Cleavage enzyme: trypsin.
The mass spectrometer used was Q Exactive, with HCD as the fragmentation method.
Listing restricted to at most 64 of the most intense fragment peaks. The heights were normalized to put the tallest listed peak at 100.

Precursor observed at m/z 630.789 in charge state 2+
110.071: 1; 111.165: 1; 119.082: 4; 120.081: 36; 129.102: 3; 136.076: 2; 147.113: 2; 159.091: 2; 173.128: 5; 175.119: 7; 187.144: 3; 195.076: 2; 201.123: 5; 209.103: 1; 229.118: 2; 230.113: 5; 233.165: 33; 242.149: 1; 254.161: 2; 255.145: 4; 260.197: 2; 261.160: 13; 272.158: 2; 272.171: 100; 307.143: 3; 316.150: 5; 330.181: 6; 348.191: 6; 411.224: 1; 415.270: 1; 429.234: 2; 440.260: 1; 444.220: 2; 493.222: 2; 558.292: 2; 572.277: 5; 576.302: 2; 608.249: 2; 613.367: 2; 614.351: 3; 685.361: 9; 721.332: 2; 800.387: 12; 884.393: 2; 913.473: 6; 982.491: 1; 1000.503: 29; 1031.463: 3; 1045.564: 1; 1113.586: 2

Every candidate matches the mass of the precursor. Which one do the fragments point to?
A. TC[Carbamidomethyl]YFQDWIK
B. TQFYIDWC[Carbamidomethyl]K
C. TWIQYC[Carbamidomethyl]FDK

Candidate B, TQFYIDWC[Carbamidomethyl]K. Totals of matched b and y ions: 2 for A, 8 for B and 1 for C.

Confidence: 0.99
Annotated peaks: 147.113: y1, 307.143: y2, 493.222: y3, 608.249: y4, 721.332: y5, 884.393: y6, 1031.463: y7, 230.113: b2, 129.102: y1-H2O, 120.081: imm. F, 136.076: imm. Y, 159.091: imm. W
Probable second peptide in the scan: FLSLDLQGDPR/2 at m/z 630.83, with 175.119: y1, 261.160: b2, 272.171: y2, 348.191: b3, 444.220: y4, 572.277: y5, 576.302: b5, 685.361: y6, 800.387: y7, 913.473: y8, 1000.503: y9, 1113.586: y10